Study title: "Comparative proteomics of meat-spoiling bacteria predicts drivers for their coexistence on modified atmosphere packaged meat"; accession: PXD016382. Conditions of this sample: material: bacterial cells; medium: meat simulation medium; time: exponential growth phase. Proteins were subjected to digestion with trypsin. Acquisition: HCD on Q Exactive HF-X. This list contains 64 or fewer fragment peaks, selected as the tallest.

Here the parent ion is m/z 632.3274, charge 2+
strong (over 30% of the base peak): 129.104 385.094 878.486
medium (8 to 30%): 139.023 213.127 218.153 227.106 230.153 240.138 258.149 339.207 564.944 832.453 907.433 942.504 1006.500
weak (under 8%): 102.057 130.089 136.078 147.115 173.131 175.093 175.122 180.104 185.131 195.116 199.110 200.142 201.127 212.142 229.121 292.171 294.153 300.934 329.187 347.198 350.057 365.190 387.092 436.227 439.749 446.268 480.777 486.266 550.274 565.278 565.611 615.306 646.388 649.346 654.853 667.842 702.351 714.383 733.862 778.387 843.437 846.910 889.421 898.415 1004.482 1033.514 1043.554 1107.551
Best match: (+57.02)-VTVEEVNAAM(+15.99)K (confidence 85%)
PTMs: carbamidomethylation on the N-terminus and oxidation on M10
Elemental formula: C52H90N14O20S
Calculated mass: 1262.6177 Da
Precursor error: +17.9 ppm
Explained intensity: 39%
Fragment assignments: Imm-E at 102.057; a1 at 129.104; y1-NH3 at 130.089; y1 at 147.115; a2 at 230.153; b2-H2O at 240.138; b2 at 258.149; y2 at 294.153; b3-H2O at 339.207; y3 at 365.190; y4 at 436.227; b4 at 486.266; y5 at 550.274; b5 at 615.306; y6 at 649.346; b6 at 714.383; y7 at 778.387; y8-CH4SO at 843.437; y8-H2O at 889.421; y8 at 907.433; y9-CH4SO at 942.504; y9 at 1006.500; y10-CH4SO at 1043.554; y10 at 1107.551